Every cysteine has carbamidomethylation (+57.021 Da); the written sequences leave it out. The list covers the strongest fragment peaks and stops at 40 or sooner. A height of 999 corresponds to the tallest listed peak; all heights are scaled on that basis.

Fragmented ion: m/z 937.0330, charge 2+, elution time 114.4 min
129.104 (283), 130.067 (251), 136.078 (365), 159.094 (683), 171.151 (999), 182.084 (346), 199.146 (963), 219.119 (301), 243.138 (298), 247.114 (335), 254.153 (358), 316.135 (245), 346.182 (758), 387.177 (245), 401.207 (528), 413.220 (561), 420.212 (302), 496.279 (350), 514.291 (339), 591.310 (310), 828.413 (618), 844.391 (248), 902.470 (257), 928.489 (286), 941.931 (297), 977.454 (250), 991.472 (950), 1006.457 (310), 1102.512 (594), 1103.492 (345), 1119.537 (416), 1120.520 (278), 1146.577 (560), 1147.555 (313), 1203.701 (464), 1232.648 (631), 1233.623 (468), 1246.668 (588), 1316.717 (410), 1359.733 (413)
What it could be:
* GTIEILSDVQLIK[Carbamyl]TGDK [low, 40%]
Neutral mass: 1872.051 Da
Ions assigned: y1-H2O (129.104), b3-H2O (254.153), b4 (401.207), y4 (420.212), b5-H2O (496.279), b5 (514.291), y5 (591.310), b9 (928.489), y11 (1246.668), y12 (1359.733)

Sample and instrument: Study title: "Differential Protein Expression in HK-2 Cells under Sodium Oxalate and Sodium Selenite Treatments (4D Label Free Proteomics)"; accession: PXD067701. Sample origin: Homo sapiens. Sample conditions: strain: HK-2; material: cells. Enzymatic digestion was performed using trypsin. The spectra come from Q Exactive, and fragmentation was by HCD.